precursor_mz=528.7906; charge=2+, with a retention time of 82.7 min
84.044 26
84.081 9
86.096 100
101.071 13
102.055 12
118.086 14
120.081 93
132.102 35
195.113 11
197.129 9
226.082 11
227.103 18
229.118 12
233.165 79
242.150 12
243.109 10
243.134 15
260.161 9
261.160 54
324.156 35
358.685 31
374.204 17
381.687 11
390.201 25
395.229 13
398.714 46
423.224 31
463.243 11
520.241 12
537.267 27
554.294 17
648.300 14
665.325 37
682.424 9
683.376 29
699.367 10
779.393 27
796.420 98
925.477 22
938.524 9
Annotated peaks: 86.096 imm(L/I), 796.420 y7, 120.081 imm(F), 233.165 a2, 261.160 b2, 665.325 internal-PPEVNQ, 132.102 y1, 324.156 internal-PPE, 423.224 internal-PPEV, 683.376 b6, 537.267 internal-PPEVN, 84.044 imm(E-H2O), 925.477 b8, 227.103 internal-PE, 374.204 y3, 243.134 y2-NH3, 101.071 imm(Q), 242.150 y2-H2O, 229.118 internal-EV, 102.055 imm(E), 195.113 internal-PP, 243.109 internal-NQ, 699.367 y6, 260.161 y2
Putative peptide: FLPPEVNQL - confident, 99%
PTMs: none | Error: +1.4 ppm | Cleavages seen: 5 of 8 | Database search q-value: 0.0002 | Protein: Zinc finger protein 518A (ZNF518A, Q6AHZ1) | Residues the ladder does not order: F1-L2, P4-V6

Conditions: The biological source of the sample is Homo sapiens. Recorded for this sample: run type: fraction series; strain: SK-N-MC expressing HLA-A*02:01; material: cells; health: Ewing sarcoma; treatment: interferon gamma; dose: 100 IU/mL; time: 24 h; extract: HLA class I peptides (bb7.2 immunoprecipitation); fraction: 2. There was no protease digestion in this experiment. The fragmentation method was HCD, and the measurements were made on Orbitrap Fusion.